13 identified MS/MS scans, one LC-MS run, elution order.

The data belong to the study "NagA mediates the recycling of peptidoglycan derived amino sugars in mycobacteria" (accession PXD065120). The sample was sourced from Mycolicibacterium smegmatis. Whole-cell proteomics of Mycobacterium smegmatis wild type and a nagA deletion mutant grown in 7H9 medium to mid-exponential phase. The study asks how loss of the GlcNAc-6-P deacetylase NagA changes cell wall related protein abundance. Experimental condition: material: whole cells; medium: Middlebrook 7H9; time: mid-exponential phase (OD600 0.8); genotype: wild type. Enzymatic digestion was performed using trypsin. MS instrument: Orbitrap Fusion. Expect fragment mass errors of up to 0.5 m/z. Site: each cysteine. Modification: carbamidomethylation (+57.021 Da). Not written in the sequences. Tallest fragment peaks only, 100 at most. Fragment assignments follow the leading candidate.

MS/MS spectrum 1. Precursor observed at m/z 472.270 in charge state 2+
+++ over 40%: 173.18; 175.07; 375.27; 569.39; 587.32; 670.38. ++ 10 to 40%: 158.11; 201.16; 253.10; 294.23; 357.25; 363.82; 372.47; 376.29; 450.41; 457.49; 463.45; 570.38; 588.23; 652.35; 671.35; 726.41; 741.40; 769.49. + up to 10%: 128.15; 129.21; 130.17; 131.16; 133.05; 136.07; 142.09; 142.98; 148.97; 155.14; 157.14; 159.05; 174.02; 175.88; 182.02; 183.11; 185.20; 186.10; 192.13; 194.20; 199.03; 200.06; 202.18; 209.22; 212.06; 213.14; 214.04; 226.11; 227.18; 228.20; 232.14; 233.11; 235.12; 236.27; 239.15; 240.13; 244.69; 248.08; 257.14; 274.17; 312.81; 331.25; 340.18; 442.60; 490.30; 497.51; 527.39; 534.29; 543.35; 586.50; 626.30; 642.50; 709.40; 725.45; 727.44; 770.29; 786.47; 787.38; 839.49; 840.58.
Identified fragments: {"173.18": "a2", "587.32": "y5", "175.07": "y1", "569.39": "b5", "375.27": "y3", "670.38": "b6", "357.25": "b3", "201.16": "b2", "726.41": "y6-NH3", "570.38": "b5+i", "769.49": "b7", "588.23": "y5+i", "158.11": "y1-NH3", "294.23": "y5(2+)", "652.35": "b6-H2O", "671.35": "b6+i", "463.45": "p-H2O(2+)", "376.29": "y3+i", "372.47": "y6(2+)", "340.18": "b3-NH3", "490.30": "y4", "770.29": "b7+i", "727.44": "y6-NH3+i", "274.17": "y2", "157.14": "y1-H2O", "725.45": "y6-H2O", "257.14": "y2-NH3", "839.49": "y7-NH3", "840.58": "y7-NH3+i"}
Call: SLRPDTVR - 0.99
Calculated monoisotopic mass: 942.5247 Da | Share of listed intensity explained: 77% | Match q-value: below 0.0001 | Protein: 4,4'-diaponeurosporenoate glycosyltransferase (MSMEG_1097, A0QRF4)

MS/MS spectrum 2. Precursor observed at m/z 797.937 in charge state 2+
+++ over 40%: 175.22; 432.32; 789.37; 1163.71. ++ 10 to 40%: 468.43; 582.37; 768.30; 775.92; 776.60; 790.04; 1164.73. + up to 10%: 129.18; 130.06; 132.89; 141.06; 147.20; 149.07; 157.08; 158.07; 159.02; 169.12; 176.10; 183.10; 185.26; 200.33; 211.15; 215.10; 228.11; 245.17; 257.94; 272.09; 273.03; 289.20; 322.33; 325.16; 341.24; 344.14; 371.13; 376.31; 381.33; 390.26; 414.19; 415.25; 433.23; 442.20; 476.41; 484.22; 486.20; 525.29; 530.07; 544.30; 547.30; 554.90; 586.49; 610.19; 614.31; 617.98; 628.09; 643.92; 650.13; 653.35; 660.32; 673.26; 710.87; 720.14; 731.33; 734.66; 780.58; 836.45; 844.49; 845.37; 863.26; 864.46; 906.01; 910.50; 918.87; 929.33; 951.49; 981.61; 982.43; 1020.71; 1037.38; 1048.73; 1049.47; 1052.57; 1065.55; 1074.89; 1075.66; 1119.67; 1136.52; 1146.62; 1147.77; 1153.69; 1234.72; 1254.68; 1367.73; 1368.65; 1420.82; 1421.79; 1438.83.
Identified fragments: {"789.37": "p-H2O(2+)", "432.32": "y4", "175.22": "y1", "1163.71": "b11", "582.37": "b11(2+)", "1164.73": "b11+i", "468.43": "b9(2+)", "1420.82": "b14", "628.09": "y12(2+)", "433.23": "y4+i", "415.25": "y4-NH3", "731.33": "y7", "157.08": "y1-H2O", "614.31": "b6", "1052.57": "y10", "1048.73": "b10", "1146.62": "b11-NH3", "981.61": "y9", "1254.68": "y12", "660.32": "y6", "586.49": "a6", "442.20": "b4", "525.29": "b5-H2O", "844.49": "y8", "211.15": "b2-NH3", "129.18": "a1", "547.30": "y5", "1367.73": "y13", "341.24": "b3", "228.11": "b2", "845.37": "y8+i", "982.43": "y9+i", "200.33": "a2", "1438.83": "y14", "1368.65": "y13+i", "1153.69": "y11", "1147.77": "b11-NH3+i", "1234.72": "b12"}
Call: RAITTAHLALDAADR - 0.99
Calculated monoisotopic mass: 1593.8587 Da | Share of listed intensity explained: 62% | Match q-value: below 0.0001 | Protein: 2,3-bisphosphoglycerate-dependent phosphoglycerate mutase (gpmA, A0QR00)

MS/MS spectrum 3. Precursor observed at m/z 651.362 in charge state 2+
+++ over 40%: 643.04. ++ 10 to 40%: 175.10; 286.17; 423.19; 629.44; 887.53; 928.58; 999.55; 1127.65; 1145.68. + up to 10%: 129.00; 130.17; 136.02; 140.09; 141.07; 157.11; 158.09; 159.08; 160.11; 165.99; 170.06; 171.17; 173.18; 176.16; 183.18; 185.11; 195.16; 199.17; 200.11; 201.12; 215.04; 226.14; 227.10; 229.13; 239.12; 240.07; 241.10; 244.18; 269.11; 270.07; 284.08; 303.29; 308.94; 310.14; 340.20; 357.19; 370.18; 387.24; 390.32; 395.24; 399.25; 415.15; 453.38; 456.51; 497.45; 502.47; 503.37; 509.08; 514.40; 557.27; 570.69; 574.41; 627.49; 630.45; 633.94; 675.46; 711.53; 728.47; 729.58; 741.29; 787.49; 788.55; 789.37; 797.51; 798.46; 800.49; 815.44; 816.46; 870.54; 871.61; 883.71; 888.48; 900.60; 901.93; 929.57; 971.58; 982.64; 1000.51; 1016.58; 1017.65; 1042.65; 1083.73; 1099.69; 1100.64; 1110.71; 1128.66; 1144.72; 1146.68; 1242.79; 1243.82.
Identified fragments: {"175.10": "y1", "1145.68": "y10", "1127.65": "b10", "286.17": "b2", "999.55": "b9", "928.58": "b8", "887.53": "y8", "788.55": "y7", "815.44": "b7", "415.15": "b3", "900.60": "a8", "1016.58": "y9", "157.11": "y1-H2O", "269.11": "b2-NH3", "1099.69": "a10", "357.19": "y3-NH3", "971.58": "a9", "627.49": "b5", "387.24": "a3", "514.40": "b4", "675.46": "y6", "574.41": "y5", "797.51": "b7-H2O", "1000.51": "b9+i", "888.48": "y8+i", "728.47": "b6", "1017.65": "y9+i", "303.29": "y2", "1146.68": "y10+i", "816.46": "b7+i", "929.57": "b8+i", "557.27": "y5-NH3", "789.37": "y7+i", "729.58": "b6+i"}
Call: REEVLTSLAQR - 0.99
Calculated monoisotopic mass: 1300.7099 Da | Share of listed intensity explained: 45% | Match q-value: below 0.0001 | Protein: NADP-dependent 3-hydroxy acid dehydrogenase YdfG (MSMEI_4605, I7GCS8)

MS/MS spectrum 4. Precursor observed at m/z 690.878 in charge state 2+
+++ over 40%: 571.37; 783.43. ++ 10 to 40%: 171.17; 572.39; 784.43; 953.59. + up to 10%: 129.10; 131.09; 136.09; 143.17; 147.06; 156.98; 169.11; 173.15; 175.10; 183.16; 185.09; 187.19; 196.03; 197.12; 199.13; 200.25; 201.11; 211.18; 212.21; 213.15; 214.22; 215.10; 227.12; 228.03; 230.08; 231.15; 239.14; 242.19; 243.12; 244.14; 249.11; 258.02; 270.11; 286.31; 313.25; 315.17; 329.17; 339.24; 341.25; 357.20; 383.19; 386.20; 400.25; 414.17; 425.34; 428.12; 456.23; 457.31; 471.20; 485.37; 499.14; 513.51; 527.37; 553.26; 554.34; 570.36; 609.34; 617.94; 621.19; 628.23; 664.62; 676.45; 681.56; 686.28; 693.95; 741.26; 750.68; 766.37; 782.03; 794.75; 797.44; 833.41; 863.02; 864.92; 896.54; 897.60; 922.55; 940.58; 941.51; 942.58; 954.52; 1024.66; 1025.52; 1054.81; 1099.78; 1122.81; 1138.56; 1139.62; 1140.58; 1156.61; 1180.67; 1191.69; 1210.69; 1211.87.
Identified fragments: {"571.37": "y5", "783.43": "y7", "953.59": "y9", "171.17": "b2", "572.39": "y5+i", "784.43": "y7+i", "357.20": "b4", "1024.66": "y10", "143.17": "a2", "485.37": "b6", "175.10": "y1", "329.17": "a4", "242.19": "b3", "1139.62": "y11", "400.25": "a5", "339.24": "b4-H2O", "428.12": "b5", "1210.69": "y12", "554.34": "y5-NH3", "954.52": "y9+i", "456.23": "y4-H2O", "686.28": "y6", "896.54": "y8", "1025.52": "y10+i", "1211.87": "y12+i", "897.60": "y8+i", "1140.58": "y11+i"}
Call: VAADAGIPDPTVVR - 0.99
Calculated monoisotopic mass: 1379.7409 Da | Share of listed intensity explained: 61% | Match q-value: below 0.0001 | Protein: 6,7-dimethyl-8-ribityllumazine synthase (ribH, I7FD83)

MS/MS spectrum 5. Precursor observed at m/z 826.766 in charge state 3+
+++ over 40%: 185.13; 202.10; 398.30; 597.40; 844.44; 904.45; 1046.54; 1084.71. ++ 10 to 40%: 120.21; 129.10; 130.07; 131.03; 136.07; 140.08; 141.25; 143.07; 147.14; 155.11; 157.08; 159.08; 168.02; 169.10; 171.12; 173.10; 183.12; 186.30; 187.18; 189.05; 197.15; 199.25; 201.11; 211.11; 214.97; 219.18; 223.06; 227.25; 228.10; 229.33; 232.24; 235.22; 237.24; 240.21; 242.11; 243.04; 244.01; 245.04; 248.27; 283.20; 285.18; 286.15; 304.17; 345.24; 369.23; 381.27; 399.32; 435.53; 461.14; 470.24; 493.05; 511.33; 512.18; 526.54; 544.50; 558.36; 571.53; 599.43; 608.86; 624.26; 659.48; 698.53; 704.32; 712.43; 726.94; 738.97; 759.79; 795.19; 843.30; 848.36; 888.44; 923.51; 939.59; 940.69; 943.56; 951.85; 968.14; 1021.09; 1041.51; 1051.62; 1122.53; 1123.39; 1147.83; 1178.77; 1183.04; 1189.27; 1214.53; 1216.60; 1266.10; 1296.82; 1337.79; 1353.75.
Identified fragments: {"597.40": "y5", "904.45": "y16(2+)", "398.30": "b5", "185.13": "b2", "726.94": "y13(2+)", "1041.51": "y19(2+)", "1147.83": "y22(2+)", "157.08": "y1-H2O or a2", "848.36": "y15(2+)", "712.43": "y6", "698.53": "y12(2+)", "599.43": "y10(2+)", "242.11": "b3", "1296.82": "y11"}
Call: IAGGVDSAIEIGVVDEKIDPSHTR - 0.99
Calculated monoisotopic mass: 2477.2762 Da | Share of listed intensity explained: 19% | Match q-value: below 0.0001 | Protein: Propionyl-CoA carboxylase beta chain (MSMEG_4329, A0R0B6)

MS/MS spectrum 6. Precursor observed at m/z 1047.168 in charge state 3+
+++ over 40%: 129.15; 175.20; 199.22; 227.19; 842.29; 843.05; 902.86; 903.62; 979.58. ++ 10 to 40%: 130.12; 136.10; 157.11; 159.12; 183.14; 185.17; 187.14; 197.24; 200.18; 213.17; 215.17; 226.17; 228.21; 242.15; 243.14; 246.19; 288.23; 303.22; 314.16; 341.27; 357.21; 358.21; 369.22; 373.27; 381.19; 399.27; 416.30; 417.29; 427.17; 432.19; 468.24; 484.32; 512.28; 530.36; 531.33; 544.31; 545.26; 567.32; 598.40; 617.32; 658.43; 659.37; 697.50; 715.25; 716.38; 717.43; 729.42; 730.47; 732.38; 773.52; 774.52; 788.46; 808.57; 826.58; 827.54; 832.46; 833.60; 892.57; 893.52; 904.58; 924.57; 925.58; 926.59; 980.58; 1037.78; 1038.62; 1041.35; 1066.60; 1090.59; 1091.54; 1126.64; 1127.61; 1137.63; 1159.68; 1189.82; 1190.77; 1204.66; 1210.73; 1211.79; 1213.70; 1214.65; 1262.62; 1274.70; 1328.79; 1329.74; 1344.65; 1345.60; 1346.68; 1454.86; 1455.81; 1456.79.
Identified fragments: {"903.62": "y9", "129.15": "a1", "175.20": "y1", "732.38": "b6", "904.58": "y9+i", "717.43": "y7", "1041.35": "p-H2O(3+)", "1137.63": "y11", "1037.78": "b19(2+)", "416.30": "y4", "617.32": "b5", "1066.60": "y10", "1204.66": "y23(2+)", "399.27": "y4-NH3", "136.10": "immonium Y", "373.27": "a3", "246.19": "y2", "157.11": "y1-H2O", "1274.70": "y12", "832.46": "y8"}
Call: RFPTDDPEDTEALLAGHHAYADAMVAVAR - 0.90
Calculated monoisotopic mass: 3138.4829 Da | Share of listed intensity explained: 25% | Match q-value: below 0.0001

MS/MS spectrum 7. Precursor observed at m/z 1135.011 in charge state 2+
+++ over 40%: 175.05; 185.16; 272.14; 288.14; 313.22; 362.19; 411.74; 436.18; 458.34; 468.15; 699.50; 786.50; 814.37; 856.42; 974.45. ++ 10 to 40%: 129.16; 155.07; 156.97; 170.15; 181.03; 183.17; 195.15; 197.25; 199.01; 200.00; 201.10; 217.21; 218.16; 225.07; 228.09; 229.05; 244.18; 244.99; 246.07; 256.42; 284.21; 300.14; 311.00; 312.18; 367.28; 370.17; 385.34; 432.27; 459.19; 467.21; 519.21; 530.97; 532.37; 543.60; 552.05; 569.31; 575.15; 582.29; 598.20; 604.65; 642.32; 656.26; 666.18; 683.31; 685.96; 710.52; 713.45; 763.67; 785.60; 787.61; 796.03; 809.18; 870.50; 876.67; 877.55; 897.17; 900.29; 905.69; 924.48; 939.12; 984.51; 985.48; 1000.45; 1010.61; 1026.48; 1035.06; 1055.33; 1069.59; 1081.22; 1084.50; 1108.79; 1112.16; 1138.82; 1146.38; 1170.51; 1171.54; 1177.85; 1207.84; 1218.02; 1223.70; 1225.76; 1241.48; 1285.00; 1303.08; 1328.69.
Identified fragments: {"699.50": "y6", "458.34": "y3", "272.14": "y2", "288.14": "b3", "814.37": "y7", "175.05": "y1", "713.45": "y14(2+)", "385.34": "b4", "582.29": "b6-H2O", "367.28": "b4-H2O", "642.32": "y5", "924.48": "b9-NH3", "1000.45": "a10", "1026.48": "y9", "1170.51": "y11", "1241.48": "y12", "1328.69": "y13"}
Call: [Acetyl]-TSGPSQPFPSASGPDDGPSWPR - 0.99
Calculated monoisotopic mass: 2268.0083 Da | Share of listed intensity explained: 21% | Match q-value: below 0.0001 | Protein: Anthranilate phosphoribosyltransferase (trpD, A0R048)

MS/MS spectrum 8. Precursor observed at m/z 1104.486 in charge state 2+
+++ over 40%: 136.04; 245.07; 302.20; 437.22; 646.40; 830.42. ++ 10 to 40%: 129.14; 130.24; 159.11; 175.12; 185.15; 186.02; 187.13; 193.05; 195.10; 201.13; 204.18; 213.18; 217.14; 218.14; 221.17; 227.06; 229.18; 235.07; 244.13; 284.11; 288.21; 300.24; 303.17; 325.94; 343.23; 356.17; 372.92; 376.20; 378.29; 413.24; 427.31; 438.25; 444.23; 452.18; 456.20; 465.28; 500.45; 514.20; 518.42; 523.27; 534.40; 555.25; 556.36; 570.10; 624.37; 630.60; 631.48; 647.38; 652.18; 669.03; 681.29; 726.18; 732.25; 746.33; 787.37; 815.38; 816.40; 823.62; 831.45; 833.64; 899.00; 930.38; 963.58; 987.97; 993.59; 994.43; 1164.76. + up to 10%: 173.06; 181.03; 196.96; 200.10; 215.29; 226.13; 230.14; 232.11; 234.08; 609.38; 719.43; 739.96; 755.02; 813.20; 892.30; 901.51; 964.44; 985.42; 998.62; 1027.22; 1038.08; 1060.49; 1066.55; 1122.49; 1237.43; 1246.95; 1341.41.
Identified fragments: {"302.20": "b3", "830.42": "y8", "245.07": "b2", "437.22": "a4", "136.04": "immonium Y", "217.14": "a2", "465.28": "b4", "831.45": "y8+i", "376.20": "y4", "187.13": "y2-NH3", "129.14": "y1-H2O", "204.18": "y2", "284.11": "b3-H2O", "227.06": "b2-H2O", "993.59": "y9", "1237.43": "y11", "1038.08": "y18-H2O(2+)", "1122.49": "y10"}
Call: DEGYVPFYDEYPEEVTAGK - 0.99
Calculated monoisotopic mass: 2206.9583 Da | Share of listed intensity explained: 33% | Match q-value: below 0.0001 | Protein: Fatty-acid-CoA ligase FadD6 (fadD6, I7GER0)

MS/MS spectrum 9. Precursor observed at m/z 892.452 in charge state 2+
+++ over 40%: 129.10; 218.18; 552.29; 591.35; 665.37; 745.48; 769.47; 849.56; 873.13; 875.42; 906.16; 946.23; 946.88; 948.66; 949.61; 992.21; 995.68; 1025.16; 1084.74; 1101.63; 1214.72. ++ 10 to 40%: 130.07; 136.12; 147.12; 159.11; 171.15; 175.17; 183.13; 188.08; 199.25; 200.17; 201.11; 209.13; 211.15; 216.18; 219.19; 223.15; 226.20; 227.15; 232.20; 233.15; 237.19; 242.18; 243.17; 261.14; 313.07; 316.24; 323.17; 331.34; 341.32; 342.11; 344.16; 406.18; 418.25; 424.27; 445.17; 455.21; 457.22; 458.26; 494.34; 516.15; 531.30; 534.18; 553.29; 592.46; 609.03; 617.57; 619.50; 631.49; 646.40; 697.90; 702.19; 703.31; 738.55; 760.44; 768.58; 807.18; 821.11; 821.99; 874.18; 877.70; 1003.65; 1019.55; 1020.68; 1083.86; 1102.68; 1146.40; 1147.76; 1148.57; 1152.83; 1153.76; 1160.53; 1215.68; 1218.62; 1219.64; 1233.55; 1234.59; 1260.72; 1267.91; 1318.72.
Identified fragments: {"1101.63": "y9", "1214.72": "y10", "552.29": "b5-H2O", "745.48": "y6", "665.37": "b6-H2O", "646.40": "y5", "418.25": "y3", "424.27": "b4-H2O", "232.20": "y2", "159.11": "immonium W", "531.30": "y4", "323.17": "b3-H2O", "1102.68": "y9+i", "175.17": "y1", "1215.68": "y10+i", "199.25": "a2", "227.15": "b2", "341.32": "b3", "209.13": "b2-H2O"}
Call: EPNTQIEQVVDLWGR - 0.99
Calculated monoisotopic mass: 1782.8901 Da | Share of listed intensity explained: 22% | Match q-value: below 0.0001 | Protein: Pup--protein ligase (pafA, A0QZ42)

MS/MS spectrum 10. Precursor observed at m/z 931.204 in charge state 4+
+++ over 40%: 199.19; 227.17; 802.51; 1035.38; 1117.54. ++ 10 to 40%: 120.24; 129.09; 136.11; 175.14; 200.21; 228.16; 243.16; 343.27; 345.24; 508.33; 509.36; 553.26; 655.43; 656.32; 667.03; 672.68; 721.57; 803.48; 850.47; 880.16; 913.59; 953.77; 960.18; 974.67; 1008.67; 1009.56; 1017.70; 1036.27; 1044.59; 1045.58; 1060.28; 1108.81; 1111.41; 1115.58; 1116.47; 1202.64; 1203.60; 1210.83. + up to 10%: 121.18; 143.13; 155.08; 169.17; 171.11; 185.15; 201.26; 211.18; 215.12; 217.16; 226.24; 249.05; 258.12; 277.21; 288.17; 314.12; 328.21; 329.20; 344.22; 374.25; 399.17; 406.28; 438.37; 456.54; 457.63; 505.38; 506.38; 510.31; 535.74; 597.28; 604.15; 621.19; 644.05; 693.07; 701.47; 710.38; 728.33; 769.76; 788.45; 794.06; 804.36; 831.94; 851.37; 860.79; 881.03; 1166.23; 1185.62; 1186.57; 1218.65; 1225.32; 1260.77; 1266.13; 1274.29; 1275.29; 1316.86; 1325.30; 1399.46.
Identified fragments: {"227.17": "b2", "199.19": "a2", "802.51": "y6", "655.43": "y5", "508.33": "y4", "1044.59": "y8", "120.24": "immonium F", "345.24": "y3", "803.48": "y6+i", "1202.64": "y10 or b11", "175.14": "y1", "1045.58": "y8+i", "136.11": "immonium Y", "1115.58": "y9", "509.36": "y4+i", "374.25": "b3", "1166.23": "y31(3+)", "1225.32": "y21(2+)", "288.17": "y2", "1325.30": "y23(2+)"}
Call: LLFPGPTAEFEAHRETYGDTSSLSANQFFYGLR - 0.99
Calculated monoisotopic mass: 3720.7849 Da | Share of listed intensity explained: 38% | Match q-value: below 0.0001 | Protein: Pyruvate carboxylase (pca, I7G857)

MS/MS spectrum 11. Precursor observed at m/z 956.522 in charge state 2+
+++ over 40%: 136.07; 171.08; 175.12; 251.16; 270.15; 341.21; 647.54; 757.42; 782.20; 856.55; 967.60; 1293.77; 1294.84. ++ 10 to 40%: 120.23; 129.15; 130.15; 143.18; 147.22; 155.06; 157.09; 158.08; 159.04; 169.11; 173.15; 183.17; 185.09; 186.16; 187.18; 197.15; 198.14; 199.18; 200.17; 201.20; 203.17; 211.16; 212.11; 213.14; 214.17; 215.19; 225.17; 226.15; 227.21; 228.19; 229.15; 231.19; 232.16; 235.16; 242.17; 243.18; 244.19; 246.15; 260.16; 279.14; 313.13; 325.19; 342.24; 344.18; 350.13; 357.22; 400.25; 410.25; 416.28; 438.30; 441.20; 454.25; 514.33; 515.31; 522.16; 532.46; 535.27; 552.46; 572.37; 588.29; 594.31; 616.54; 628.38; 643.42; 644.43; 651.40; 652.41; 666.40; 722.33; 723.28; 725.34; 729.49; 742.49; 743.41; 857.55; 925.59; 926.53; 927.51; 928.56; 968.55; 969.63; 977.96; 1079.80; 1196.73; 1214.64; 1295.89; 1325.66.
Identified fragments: {"251.16": "a2", "647.54": "y14(2+)", "341.21": "y3-H2O", "856.55": "y9", "1293.77": "y14", "782.20": "y17(2+)", "1294.84": "y14+i", "129.15": "y1-H2O", "643.42": "y7", "279.14": "b2", "260.16": "y2", "416.28": "y4", "969.63": "y10", "242.17": "y2-H2O", "572.37": "y6", "350.13": "b3", "147.22": "y1", "515.31": "y5", "857.55": "y9+i", "742.49": "y8", "644.43": "y7+i", "1196.73": "y13"}
Call: FMAPGDPGGLINVAGVGVLK - 0.99
Calculated monoisotopic mass: 1911.0288 Da | Share of listed intensity explained: 29% | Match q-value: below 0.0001

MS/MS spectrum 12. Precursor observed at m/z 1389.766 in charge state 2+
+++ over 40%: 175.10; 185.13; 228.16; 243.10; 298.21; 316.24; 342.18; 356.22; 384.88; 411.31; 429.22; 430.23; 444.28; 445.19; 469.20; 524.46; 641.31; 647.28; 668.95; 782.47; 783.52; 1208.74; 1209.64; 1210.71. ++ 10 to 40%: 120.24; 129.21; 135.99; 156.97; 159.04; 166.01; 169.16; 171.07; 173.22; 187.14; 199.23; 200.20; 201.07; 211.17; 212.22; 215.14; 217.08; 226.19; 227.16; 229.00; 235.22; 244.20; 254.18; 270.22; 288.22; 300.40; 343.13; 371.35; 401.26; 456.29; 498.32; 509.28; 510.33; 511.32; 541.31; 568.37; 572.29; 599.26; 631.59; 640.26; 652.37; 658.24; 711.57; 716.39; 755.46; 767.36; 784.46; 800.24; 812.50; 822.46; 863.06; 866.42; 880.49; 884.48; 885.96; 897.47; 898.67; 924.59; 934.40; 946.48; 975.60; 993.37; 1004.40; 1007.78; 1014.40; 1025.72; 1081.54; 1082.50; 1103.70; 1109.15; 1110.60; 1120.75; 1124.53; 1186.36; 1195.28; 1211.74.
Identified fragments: {"298.21": "b3-H2O", "1208.74": "y12", "175.10": "y1 or a2", "782.47": "y8", "316.24": "b3", "429.22": "b4", "444.28": "y4", "288.22": "y2 or a3", "711.57": "y7", "884.48": "b8", "897.47": "y9", "270.22": "y2-H2O", "880.49": "y9-NH3", "866.42": "b8-H2O", "924.59": "b9-NH3", "1124.53": "b11-NH3"}
Call: TTLLIDNIGSLVTNDPTLDAGPLGVLR - 0.90
Calculated monoisotopic mass: 2777.5175 Da | Share of listed intensity explained: 22% | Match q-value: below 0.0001 | Protein: Imidazolonepropionase (hutI, A0QRN6)

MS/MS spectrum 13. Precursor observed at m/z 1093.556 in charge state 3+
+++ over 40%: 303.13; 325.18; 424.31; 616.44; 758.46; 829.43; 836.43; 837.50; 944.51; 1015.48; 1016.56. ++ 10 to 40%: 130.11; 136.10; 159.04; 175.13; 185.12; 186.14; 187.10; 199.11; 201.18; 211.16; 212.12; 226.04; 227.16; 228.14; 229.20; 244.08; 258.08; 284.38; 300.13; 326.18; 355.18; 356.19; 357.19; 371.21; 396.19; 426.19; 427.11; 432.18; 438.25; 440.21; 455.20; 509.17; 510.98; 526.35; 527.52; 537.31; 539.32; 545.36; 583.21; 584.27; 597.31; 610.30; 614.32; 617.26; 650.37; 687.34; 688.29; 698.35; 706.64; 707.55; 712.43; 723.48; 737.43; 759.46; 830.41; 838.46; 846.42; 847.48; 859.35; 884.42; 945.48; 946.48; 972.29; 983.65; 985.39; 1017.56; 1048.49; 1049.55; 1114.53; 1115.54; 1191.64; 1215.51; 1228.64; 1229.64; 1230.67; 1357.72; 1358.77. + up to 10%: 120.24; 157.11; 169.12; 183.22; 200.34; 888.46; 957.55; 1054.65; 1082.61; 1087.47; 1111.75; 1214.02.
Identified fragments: {"1015.48": "y11", "836.43": "b8", "1016.56": "y11+i", "829.43": "y9", "944.51": "y10", "303.13": "y3", "837.50": "b8+i", "758.46": "y8", "616.44": "y6", "545.36": "y5", "175.13": "y1", "1114.53": "y12", "687.34": "y7", "737.43": "b7", "227.16": "b2", "1228.64": "y13", "432.18": "y4", "1115.54": "y12+i", "945.48": "y10+i", "1229.64": "y13+i", "759.46": "y8+i", "830.41": "y9+i", "617.26": "y6+i", "1191.64": "b11", "1357.72": "y14", "157.11": "y1-H2O"}
Call: LLADPNLVPEEVAGEFLNENVADAAAALEGAR - 0.98
Calculated monoisotopic mass: 3277.6467 Da | Share of listed intensity explained: 42% | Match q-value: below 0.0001